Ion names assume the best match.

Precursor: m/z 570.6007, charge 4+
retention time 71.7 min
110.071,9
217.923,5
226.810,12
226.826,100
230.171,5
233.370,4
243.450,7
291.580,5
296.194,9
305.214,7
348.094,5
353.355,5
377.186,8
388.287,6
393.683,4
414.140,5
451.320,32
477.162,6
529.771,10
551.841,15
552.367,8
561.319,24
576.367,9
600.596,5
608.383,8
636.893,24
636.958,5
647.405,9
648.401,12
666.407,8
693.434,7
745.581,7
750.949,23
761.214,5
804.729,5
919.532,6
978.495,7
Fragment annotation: 451.320 is y1, 636.893 is b6^2, 750.949 is b8^2, 551.841 is b4^2, 648.401 is y4-H2O, 296.194 is y3-H2O^2, 608.383 is b5^2, 552.367 is y2, 666.407 is y4, 305.214 is cleaved tag, 693.434 is b7^2
Peptide matches:
#1 [TMTpro]-K[TMTpro]TYTIGLDLGGTK[TMTpro] (99%)
Modified residues: a TMTpro tag on the N-terminus, a TMTpro tag on K1 and a TMTpro tag on K13; Molecular formula: C85[13C]21H178N18[15N]6O29; Calculated mass: 2278.3718 Da; Error: +0.8 ppm; Explained intensity: 36%; Backbone bonds with an ion: 8 of 12; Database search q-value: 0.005; From protein: Glucokinase (glk, Q6MNM4); Taxon: Bdellovibrio bacteriovorus; Neutral mass: 2278.374 Da; Stretches of unproven order: K1-T4

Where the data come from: organism=Bdellovibrio bacteriovorus HD100. Conditions of this sample: strain: HD100 and K-12 MG1655; material: cell pellet; genotype: wild type; medium: Ca/HEPES buffer. Proteolysis: trypsin. MS instrument: Orbitrap Fusion Lumos.